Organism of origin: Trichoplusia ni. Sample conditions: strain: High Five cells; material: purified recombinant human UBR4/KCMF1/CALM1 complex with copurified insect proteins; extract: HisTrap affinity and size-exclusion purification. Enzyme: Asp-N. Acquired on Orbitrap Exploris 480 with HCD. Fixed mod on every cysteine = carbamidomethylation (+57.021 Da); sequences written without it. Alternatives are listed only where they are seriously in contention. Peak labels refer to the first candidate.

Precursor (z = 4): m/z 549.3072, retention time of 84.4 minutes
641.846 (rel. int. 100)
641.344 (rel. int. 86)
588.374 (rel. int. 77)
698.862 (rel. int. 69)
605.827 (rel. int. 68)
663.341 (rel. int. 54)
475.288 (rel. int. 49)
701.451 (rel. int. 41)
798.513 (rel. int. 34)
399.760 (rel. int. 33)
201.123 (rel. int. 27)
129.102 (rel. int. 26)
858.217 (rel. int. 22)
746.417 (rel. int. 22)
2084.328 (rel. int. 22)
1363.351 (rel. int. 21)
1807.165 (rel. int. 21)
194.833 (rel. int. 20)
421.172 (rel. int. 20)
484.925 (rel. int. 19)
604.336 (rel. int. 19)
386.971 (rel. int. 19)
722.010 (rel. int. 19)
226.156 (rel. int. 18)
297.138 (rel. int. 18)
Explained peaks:
475.288	y4
588.374	y5 +L
798.513	y7 +PL
399.760	y7^2
663.341	b12^2
698.862	b13^2 +A
129.102	y1-H2O
Peptide: DPKTGEILRGEEAPLLSQLK
Confidence in the match: 90%
Precursor error: -0.4 ppm; Bonds covered: 4 of 19; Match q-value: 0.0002; Source protein: ATP-dependent helicase brm (LOC113492515, A0A7E5VBY5); Residues: 746-765; Measured neutral mass: 2193.200 Da